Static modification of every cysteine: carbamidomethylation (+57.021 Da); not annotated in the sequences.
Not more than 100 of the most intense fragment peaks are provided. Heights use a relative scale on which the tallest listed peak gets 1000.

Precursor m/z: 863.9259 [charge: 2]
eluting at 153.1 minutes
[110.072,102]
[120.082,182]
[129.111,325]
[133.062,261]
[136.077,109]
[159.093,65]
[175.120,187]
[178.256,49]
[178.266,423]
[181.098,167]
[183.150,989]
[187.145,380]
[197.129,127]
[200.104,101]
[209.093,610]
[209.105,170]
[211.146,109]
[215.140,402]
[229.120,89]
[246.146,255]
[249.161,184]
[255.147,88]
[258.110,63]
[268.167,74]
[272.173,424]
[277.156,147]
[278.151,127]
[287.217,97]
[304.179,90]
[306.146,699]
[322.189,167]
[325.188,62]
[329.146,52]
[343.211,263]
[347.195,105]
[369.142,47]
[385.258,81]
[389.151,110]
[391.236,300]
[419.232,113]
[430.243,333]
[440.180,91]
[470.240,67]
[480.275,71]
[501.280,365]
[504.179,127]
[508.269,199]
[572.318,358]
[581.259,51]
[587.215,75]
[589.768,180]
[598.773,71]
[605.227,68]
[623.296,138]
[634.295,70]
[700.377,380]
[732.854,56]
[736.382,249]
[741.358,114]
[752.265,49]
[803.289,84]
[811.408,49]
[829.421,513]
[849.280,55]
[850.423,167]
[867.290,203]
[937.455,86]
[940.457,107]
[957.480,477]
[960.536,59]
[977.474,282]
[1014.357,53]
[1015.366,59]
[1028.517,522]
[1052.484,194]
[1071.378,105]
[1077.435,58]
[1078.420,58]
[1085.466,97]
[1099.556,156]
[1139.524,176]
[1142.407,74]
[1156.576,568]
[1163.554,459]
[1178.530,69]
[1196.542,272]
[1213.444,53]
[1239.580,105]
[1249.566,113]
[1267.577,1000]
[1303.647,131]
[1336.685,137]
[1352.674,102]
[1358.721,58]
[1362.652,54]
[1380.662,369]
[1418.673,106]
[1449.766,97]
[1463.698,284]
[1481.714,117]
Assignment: HALWDLNSDSGAITLN (confident)
Mods: none
Elemental formula: C75H115N21O26
Precursor mass error: +2.9 ppm
Intensity explained: 29%
Bond coverage: 14 of 15
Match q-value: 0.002
Specificity: one end was not made by the enzyme
Assignments:
- 110.07: imm. H
- 133.06: y1
- 159.09: imm. W
- 209.11: b2
- 229.12: y2-NH3
- 246.15: y2
- 304.18: b3-H2O
- 322.19: b3
- 347.20: y3
- 480.28: a4
- 508.27: b4
- 589.77: b11-H2O++
- 598.77: b11++
- 623.30: b5
- 634.30: b12++
- 736.38: b6
- 741.36: b14++
- 850.42: b7
- 937.46: b8
- 1052.48: b9
- 1139.52: b10
- 1178.53: b11-H2O
- 1196.54: b11
- 1239.58: a12
- 1249.57: b12-H2O
- 1267.58: b12
- 1352.67: a13
- 1362.65: b13-H2O
- 1380.66: b13
- 1463.70: b14-H2O
- 1481.71: b14

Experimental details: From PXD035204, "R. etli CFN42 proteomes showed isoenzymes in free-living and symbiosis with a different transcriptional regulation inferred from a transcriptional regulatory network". Sample origin: Rhizobium etli CFN 42. Experimental condition: strain: CFN42; material: bacteroids from root nodules; setting: symbiosis with Phaseolus vulgaris; time: 18 days post-inoculation. enzyme=trypsin. Note that the data were acquired on LTQ with HCD fragmentation.